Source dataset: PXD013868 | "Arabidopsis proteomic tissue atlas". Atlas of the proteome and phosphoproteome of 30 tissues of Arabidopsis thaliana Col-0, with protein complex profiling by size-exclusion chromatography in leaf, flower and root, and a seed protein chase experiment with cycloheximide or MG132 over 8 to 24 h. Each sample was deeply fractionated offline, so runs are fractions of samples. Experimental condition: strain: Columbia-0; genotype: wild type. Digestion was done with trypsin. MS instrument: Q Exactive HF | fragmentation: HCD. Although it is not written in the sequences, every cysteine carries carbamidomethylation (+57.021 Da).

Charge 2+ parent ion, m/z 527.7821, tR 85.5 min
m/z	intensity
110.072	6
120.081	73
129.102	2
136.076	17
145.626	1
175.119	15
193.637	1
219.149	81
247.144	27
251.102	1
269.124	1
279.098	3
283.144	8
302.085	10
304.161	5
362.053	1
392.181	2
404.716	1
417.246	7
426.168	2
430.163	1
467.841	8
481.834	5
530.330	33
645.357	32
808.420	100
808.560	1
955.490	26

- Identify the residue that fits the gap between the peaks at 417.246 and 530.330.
  The interval measures 113.084 and matches leucine or isoleucine (L/I), residue mass 113.084.

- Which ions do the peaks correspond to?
  175.119 is y1, 304.161 is y2, 417.246 is y3, 530.330 is y4, 645.357 is y5, 808.420 is y6, 404.716 is y6++, 955.490 is y7, 247.144 is b2, 219.149 is a2, 251.102 is internal YD-CO, 279.098 is internal YD, 392.181 is internal YDL, 426.168 is internal FYD, 120.081 is immonium F, 136.076 is immonium Y

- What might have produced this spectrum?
  #1 VFYDLLER: 99%

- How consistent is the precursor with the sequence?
  The m/z should be 527.7820 in theory, so the error is +0.1 ppm.

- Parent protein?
  Probable cytochrome c oxidase subunit 5C-3 (At5g61310, Q9FLK2), residues 47 to 54.

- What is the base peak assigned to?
  m/z 808.420 is y6: the last 6 residues (YDLLER), charge 1+.

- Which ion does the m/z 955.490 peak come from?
  m/z 955.490 is labelled y7, which refers to the last 7 residues (FYDLLER), charge 1+.